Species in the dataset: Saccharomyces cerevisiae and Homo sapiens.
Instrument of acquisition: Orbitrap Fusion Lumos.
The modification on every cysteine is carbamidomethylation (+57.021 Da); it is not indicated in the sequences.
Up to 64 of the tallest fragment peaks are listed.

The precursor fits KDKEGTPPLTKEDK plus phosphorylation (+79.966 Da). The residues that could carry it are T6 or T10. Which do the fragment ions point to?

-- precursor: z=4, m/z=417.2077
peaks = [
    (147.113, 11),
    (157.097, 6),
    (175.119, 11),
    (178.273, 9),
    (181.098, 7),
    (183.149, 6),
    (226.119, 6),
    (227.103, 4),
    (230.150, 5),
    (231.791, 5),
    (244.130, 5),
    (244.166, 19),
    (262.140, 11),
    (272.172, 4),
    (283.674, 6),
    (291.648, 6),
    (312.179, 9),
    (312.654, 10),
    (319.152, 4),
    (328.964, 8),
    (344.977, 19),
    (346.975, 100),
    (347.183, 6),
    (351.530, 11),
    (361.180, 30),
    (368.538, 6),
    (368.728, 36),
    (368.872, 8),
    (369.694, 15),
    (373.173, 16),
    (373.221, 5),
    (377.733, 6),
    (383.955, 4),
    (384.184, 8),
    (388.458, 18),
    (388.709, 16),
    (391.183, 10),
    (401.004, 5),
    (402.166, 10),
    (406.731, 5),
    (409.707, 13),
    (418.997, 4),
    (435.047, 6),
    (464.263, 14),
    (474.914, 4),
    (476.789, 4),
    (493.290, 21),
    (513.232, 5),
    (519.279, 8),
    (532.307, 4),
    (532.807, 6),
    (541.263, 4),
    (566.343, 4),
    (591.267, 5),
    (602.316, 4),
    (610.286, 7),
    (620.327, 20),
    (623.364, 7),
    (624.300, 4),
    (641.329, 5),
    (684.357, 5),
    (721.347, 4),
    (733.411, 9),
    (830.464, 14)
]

ion(s): y8^2 at 464.263, y5 at 620.327 and y7 at 830.464 | fits: T6 | does not fit: T10. Position of the modification: T6. Written out: KDKEGT(+79.97)PPLTKEDK.

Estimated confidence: 0.99
Fragment matches: 147.113 = y1, 262.140 = y2, 391.183 = y3, 519.279 = y4, 620.327 = y5, 733.411 = y6, 830.464 = y7, 464.263 = y8^2, 244.130 = b2, 373.173 = y3-18, 602.316 = y5-18, 406.731 = y7-18^2, 226.119 = b2-18, 227.103 = b2-17, 541.263 = b5-17, 641.329 = b6-98, 369.694 = b7-98^2, 684.357 = int PLTKED